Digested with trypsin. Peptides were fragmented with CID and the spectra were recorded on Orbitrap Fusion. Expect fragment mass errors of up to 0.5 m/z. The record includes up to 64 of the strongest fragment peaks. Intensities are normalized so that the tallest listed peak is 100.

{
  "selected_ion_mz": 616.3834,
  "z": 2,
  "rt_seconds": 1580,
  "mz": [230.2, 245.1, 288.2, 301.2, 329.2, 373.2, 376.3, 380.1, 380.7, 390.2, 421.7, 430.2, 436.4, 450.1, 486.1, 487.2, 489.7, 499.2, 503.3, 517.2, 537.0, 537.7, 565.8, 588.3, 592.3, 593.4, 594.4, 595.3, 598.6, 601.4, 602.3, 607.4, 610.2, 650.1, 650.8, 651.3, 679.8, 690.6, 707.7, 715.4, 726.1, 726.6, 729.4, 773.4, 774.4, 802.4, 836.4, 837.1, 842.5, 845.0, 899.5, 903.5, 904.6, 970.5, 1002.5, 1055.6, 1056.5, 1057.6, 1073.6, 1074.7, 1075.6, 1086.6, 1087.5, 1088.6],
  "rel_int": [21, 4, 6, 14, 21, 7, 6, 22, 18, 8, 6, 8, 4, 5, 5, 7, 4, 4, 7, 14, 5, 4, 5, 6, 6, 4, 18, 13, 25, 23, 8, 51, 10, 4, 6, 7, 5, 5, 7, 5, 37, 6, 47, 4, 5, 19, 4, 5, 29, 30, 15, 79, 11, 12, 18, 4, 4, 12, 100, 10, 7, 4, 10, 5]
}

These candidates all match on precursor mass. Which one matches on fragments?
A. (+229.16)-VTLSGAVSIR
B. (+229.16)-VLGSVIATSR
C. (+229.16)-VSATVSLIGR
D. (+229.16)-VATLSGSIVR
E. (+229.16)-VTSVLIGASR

Answer: E, (+229.16)-VTSVLIGASR. The b and y ion matches total 8 for A, 5 for B, 7 for C, 3 for D and 13 for E.

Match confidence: 0.99
Interpreted peaks: 903.5: y9; 607.4: prec-H2O++; 729.4: b5; 842.5: b6; 329.2: b1; 802.4: y8; 899.5: b7; 301.2: a1; 517.2: b3; 970.5: b8; 1057.6: b9; 904.6: y9 isotope; 430.2: b2; 390.2: y4; 373.2: y4-NH3; 503.3: y5; 588.3: a4; 715.4: y7; 486.1: y5-NH3; 245.1: y2-NH3